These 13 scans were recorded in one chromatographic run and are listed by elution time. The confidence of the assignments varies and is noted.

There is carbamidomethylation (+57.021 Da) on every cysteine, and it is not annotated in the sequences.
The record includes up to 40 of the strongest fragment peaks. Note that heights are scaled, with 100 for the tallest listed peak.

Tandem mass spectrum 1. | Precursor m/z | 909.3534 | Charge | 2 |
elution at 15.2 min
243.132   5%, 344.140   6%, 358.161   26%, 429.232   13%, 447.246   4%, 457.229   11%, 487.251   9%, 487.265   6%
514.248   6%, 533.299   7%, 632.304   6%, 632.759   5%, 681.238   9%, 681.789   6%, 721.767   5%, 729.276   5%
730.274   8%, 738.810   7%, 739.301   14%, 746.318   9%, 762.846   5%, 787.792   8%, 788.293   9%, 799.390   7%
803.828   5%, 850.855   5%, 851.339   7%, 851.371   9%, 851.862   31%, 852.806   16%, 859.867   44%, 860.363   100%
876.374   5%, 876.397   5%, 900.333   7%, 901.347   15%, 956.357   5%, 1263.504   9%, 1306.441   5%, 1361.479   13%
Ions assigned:
ion	m/z
y(6)	729.276
y(12)	1361.479
y(12)(2+)	681.238
y(14)(2+)	788.293
y(15)(2+)	852.806
b(2)	243.132
b(3)	358.161
b(4)	457.229
b(5)	514.248
y(7)-98	746.318
y(12)-98	1263.504
y(13)-98(2+)	681.789
y(13)-18(2+)	721.767
y(14)-98(2+)	739.301
y(15)-98(2+)	803.828
a(4)	429.232
parent-98(2+)	860.363
parent-18(2+)	900.333
Assignment: IEDVGSDEEDDS(+79.97)GKDK [highly likely]
Modified residues: phosphorylation on S12 | Theoretical neutral mass: 1816.6888 Da | Backbone bonds with an ion: 6 of 15

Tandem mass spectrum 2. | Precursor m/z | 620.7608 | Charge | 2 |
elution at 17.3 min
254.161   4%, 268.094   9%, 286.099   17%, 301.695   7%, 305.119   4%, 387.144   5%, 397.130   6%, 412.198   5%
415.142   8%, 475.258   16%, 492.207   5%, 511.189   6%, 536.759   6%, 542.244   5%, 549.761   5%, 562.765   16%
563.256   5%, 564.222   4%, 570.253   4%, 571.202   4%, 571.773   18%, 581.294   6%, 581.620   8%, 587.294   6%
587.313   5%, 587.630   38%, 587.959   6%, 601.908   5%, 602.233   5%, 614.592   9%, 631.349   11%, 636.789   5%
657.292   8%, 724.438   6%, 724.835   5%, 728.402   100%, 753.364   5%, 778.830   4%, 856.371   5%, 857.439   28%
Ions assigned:
ion	m/z
y(4)	475.258
y(6)	631.349
y(7)	728.402
y(8)	857.439
b(3)-98	286.099
b(4)-98	415.142
parent-98(2+)	571.773
Assignment: S(+79.97)SEEPGVATQR [about even] or SS(+79.97)EEPGVATQR [about even]
The fragments leave the site open.

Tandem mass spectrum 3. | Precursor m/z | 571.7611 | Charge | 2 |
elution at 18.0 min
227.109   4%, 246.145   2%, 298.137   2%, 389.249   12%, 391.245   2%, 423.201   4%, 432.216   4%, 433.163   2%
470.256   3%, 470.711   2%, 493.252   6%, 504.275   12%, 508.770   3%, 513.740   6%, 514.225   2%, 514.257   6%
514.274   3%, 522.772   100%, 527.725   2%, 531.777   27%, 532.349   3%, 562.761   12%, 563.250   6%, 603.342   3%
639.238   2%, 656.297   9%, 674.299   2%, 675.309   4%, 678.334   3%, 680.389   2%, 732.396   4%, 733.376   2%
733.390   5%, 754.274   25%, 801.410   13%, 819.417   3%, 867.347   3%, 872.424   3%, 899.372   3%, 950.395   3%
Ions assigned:
ion	m/z
y(3)	389.249
y(4)	504.275
y(5)	603.342
y(6)	732.396
y(7)	899.372
b(5)	639.238
b(6)	754.274
b(7)	867.347
y(7)-98	801.410
b(2)-17	227.109
b(6)-98	656.297
b(8)-18	950.395
parent-98(2+)	522.772
parent-18(2+)	562.761
parent-17(2+)	563.250
Assignment: SRS(+79.97)EVDLTR [more likely than not] or S(+79.97)RSEVDLTR [less likely]
The fragments leave the site open.

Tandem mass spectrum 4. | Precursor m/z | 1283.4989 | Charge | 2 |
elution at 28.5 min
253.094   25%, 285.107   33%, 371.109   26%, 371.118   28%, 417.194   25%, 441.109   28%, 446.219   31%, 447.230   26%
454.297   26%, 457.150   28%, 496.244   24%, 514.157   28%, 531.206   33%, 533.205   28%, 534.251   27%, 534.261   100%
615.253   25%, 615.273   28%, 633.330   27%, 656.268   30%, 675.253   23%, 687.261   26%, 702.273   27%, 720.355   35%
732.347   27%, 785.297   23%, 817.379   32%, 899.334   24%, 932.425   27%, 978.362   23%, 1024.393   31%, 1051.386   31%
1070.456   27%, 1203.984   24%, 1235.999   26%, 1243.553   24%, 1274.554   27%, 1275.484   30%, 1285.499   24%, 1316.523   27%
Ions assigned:
ion	m/z
y(4)	447.230
y(5)	534.261
y(6)	633.330
y(7)	720.355
y(13)(2+)	702.273
y(8)-18	817.379
Assignment: GTMDDISQEEGSS(+79.97)QGEDSVSGSQR [less likely] or GTMDDISQEEGSSQGEDS(+79.97)VSGSQR [less likely] or GTMDDISQEEGS(+79.97)SQGEDSVSGSQR [less likely] or GTMDDIS(+79.97)QEEGSSQGEDSVSGSQR [less likely]
The fragments leave the site open.

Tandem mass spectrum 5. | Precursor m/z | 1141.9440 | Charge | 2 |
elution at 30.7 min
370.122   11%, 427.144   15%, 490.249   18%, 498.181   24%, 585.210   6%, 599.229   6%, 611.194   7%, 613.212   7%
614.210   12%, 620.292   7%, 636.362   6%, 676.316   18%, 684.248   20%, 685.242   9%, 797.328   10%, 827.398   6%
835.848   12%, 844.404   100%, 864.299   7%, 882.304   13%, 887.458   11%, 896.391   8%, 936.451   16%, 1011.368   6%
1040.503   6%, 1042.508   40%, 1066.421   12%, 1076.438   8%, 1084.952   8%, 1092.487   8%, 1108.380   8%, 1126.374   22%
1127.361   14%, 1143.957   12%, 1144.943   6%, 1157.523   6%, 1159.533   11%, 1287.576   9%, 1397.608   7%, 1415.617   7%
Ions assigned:
ion	m/z
y(4)	490.249
y(6)	676.316
y(8)	844.404
y(10)	1042.508
y(11)	1157.523
y(13)	1415.617
b(10)	1126.374
y(13)-18	1397.608
y(16)-98(2+)	835.848
b(3)-17	370.122
b(4)-17	427.144
b(5)-17	498.181
b(6)-17	613.212
b(7)-17	684.248
internal PAGEED	599.229
Assignment: QEEGADAS(+79.97)EEDPTPAGEEDVK [highly likely]
Modified residues: phosphorylation on S8 | Theoretical neutral mass: 2281.8747 Da | Backbone bonds with an ion: 6 of 20

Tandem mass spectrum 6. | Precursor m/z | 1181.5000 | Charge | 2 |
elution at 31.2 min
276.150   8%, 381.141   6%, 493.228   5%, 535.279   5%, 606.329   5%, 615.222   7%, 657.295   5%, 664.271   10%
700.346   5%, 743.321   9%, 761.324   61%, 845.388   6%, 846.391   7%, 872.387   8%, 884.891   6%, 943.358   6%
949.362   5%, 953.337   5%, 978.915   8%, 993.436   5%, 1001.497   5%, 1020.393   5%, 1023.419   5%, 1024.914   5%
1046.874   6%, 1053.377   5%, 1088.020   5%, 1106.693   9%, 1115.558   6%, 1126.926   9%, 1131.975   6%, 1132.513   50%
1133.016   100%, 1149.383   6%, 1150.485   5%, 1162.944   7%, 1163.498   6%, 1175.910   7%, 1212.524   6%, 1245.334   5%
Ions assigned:
ion	m/z
y(2)	276.150
y(6)	664.271
y(7)	761.324
y(10)	1150.485
b(9)	943.358
b(12)	1212.524
b(13)(2+)	657.295
y(7)-18	743.321
b(9)-98	845.388
parent-98(2+)	1132.513
internal PGDSEE	615.222
parent-98(2+)+i	1133.016
Assignment: AT(+79.97)FAGGSRDGVITCQPGDSEEK [about even] or ATFAGGS(+79.97)RDGVITCQPGDSEEK [about even]
The fragments leave the site open.

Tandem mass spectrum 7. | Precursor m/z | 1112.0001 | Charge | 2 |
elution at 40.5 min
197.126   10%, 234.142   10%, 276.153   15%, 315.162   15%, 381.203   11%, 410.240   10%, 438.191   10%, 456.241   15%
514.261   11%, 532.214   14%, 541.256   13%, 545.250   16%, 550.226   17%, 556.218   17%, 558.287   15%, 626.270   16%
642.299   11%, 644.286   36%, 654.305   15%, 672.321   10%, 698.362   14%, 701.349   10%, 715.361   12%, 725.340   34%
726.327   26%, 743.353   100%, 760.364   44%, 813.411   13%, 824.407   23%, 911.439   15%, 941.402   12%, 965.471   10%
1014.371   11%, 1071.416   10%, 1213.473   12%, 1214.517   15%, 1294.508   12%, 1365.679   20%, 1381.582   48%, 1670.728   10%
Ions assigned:
ion	m/z
y(2)	276.153
y(4)	550.226
y(6)	760.364
y(10)	1213.473
y(12)	1381.582
b(6)	644.286
b(7)	743.353
y(4)-18	532.214
y(12)-98(2+)	642.299
b(6)-18	626.270
b(7)-18	725.340
b(7)-17	726.327
b(8)-18	824.407
a(7)	715.361
internal VP	197.126
internal IDQV	456.241
Assignment: ASEIDQVVPAAQSS(+79.97)PINCEK [more likely than not] or ASEIDQVVPAAQS(+79.97)SPINCEK [less likely]
The fragments leave the site open.

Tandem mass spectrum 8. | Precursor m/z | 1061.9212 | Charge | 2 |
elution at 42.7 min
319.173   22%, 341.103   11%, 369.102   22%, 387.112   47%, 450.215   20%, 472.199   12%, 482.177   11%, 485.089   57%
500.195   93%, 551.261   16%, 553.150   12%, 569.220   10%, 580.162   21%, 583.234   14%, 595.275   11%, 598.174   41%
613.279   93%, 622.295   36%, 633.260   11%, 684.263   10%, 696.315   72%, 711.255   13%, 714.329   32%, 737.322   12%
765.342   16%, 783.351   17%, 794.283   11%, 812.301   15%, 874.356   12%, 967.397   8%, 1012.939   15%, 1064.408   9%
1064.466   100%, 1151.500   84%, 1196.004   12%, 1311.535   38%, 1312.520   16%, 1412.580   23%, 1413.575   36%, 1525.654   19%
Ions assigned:
ion	m/z
y(3)	319.173
y(4)	450.215
y(5)	551.261
y(6)	622.295
y(7)	737.322
y(9)	967.397
y(10)	1064.466
y(11)	1151.500
y(12)	1311.535
y(13)	1412.580
y(14)	1525.654
b(4)	485.089
b(5)	598.174
b(6)	711.255
b(7)	812.301
b(4)-98	387.112
b(5)-98	500.195
b(5)-18	580.162
b(6)-98	613.279
b(7)-98	714.329
b(7)-18	794.283
b(8)-98	874.356
parent-98(2+)	1012.939
y(13)+i	1413.575
Assignment: SDS(+79.97)DLLTCSPTEDATMGSR [more likely than not] or S(+79.97)DSDLLTCSPTEDATMGSR [less likely]
The fragments leave the site open.

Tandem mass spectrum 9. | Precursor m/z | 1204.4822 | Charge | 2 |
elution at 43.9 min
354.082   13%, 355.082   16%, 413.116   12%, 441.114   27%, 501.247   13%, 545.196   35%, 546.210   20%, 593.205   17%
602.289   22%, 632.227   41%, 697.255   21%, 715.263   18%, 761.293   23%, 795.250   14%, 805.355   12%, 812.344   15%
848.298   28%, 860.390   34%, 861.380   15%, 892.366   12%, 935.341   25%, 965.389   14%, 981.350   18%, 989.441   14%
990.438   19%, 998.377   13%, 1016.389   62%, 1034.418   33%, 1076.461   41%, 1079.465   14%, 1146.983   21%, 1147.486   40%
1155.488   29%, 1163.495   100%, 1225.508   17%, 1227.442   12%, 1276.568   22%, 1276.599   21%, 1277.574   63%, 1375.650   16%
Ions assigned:
ion	m/z
y(3)	501.247
y(4)	602.289
y(7)	860.390
y(8)	989.441
y(9)	1076.461
y(10)	1163.495
y(11)	1276.568
y(12)	1375.650
b(2)	354.082
b(3)	441.114
b(5)-98	545.196
b(6)-98	632.227
b(8)-98	848.298
b(9)-98	935.341
b(10)-98	1034.418
b(11)-98	1147.486
b(11)-18	1227.442
a(3)	413.116
parent-98(2+)	1155.488
Assignment: S(+79.97)WSSDSTDSVISSESGNTYYR [about even] or SWSSDSTDS(+79.97)VISSESGNTYYR [less likely] or SWS(+79.97)SDSTDSVISSESGNTYYR [less likely] or SWSSDS(+79.97)TDSVISSESGNTYYR [less likely]
The fragments leave the site open.

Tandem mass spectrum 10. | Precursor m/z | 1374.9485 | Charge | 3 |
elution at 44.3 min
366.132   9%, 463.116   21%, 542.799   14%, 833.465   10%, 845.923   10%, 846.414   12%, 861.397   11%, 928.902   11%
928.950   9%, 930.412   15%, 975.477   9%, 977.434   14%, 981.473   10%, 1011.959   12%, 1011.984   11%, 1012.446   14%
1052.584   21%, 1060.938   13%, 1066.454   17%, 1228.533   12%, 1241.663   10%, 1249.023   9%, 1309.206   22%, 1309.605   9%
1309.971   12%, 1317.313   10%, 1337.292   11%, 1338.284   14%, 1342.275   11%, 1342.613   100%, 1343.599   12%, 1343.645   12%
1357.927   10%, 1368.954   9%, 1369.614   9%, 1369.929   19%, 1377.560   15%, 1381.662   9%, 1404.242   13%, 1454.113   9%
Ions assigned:
ion	m/z
y(7)	833.465
y(15)(2+)	928.902
y(16)(2+)	977.434
y(17)(2+)	1060.938
b(12)	1241.663
y(17)-98(2+)	1011.959
parent-98(3+)	1342.275
parent-18(3+)	1368.954
Assignment: RPPSQSLTSSSLSSPDIFDS(+79.97)PS(+79.97)PEEDKEEHISLAHR [about even]

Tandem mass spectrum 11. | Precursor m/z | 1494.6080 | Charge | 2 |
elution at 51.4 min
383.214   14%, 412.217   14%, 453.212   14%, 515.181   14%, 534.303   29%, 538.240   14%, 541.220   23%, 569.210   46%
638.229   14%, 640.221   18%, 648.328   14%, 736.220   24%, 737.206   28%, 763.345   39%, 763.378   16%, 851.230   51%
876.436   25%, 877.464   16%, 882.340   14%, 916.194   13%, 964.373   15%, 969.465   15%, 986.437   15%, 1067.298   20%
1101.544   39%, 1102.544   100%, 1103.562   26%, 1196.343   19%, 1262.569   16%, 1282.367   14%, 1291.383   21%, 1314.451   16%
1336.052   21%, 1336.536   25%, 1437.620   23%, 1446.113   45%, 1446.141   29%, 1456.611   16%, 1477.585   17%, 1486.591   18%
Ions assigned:
ion	m/z
y(6)	648.328
y(7)	763.345
y(8)	876.436
y(10)	1101.544
y(23)(2+)	1336.052
b(5)	569.210
b(6)	736.220
b(7)	851.230
b(9)	1067.298
b(10)	1196.343
b(6)-98	638.229
Assignment: AMDNHS(+79.97)DSEEELAAFCPQLDDSTVAR [more likely than not] or AMDNHSDS(+79.97)EEELAAFCPQLDDSTVAR [less likely]
The fragments leave the site open.

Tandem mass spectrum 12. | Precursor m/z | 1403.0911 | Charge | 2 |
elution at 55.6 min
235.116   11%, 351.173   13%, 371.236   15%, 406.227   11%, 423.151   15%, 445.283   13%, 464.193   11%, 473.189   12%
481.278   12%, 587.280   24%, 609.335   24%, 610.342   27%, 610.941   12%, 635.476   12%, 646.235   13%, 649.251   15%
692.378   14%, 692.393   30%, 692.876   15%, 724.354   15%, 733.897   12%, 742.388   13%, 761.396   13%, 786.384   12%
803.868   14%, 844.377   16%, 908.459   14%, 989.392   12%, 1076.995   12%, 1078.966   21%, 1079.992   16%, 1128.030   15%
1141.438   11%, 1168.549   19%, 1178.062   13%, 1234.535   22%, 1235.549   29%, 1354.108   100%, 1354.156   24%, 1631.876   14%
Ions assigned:
ion	m/z
y(5)	609.335
y(6)	724.354
y(10)	1168.549
y(18)(2+)	1078.966
y(21)(2+)	1234.535
b(6)	649.251
parent-98(2+)	1354.108
Assignment: LGS(+79.97)PVDNLEDMDRDDLTDDSVFTR [about even]

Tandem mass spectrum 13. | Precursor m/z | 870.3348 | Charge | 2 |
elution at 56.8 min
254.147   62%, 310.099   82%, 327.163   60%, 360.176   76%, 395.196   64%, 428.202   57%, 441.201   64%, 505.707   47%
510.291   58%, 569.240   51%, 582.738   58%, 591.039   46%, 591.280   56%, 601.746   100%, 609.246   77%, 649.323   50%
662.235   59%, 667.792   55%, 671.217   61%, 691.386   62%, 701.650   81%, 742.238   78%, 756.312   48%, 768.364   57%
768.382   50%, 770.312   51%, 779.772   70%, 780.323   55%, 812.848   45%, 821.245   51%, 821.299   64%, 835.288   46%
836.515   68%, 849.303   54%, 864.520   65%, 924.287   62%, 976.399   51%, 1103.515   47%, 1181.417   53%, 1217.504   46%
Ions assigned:
ion	m/z
y(5)	671.217
b(7)	768.382
y(11)-98	1217.504
b(6)-18	649.323
Assignment: (-17.03)-QLAELETEDGMQES(+79.97)P [about even]

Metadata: The material is from Homo sapiens. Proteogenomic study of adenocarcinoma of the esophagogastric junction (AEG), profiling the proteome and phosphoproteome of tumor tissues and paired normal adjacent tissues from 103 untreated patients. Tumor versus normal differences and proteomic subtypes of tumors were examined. The protease here was trypsin. The instrument was autoflex.